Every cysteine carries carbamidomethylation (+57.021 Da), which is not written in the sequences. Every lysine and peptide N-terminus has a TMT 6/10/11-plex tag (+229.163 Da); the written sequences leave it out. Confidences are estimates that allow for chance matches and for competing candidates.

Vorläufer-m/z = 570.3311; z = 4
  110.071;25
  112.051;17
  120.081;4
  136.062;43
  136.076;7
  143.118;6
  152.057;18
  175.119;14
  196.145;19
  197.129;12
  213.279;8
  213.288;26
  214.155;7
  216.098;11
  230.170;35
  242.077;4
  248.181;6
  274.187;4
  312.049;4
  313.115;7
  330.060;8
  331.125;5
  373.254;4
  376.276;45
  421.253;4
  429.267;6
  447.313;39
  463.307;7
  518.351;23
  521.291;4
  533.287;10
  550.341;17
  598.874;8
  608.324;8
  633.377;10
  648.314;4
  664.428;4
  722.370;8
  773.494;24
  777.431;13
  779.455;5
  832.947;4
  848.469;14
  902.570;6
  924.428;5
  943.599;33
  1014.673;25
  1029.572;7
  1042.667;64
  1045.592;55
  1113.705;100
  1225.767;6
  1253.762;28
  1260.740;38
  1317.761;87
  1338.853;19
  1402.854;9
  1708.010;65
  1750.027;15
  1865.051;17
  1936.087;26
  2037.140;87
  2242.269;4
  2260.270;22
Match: KADIGVAM(ox)GIAGSDAAK
Probability: 0.99
Modifications: oxidation on M8; Theoretical neutral mass: 2277.2971 Da; Protein: Potassium-transporting ATPase alpha chain 1 (ATP4A, P20648); Observed mass: 2277.295 Da
Identified fragments: {"376.276": "y1", "447.313": "y2", "518.351": "y3", "633.377": "y4", "777.431": "y6", "848.469": "y7", "773.494": "b3", "943.599": "b5", "1042.667": "b6", "1113.705": "b7", "1260.740": "b8", "1317.761": "b9", "1253.762": "b9-CH4SO", "1014.673": "a6", "216.098": "int AGS", "331.125": "int AGSD", "230.170": "cleaved tag"}

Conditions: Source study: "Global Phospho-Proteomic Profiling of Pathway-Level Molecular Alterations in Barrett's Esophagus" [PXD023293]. The biological material was derived from Homo sapiens. Sample details: material: esophageal biopsy; multiplexed: Barrett's esophagus, paired adjacent normal and non-Barrett's control biopsies. Protease: trypsin. Acquired on Q Exactive HF-X. Processing: isotope clusters collapsed and converted to charge 1; other peaks left as measured.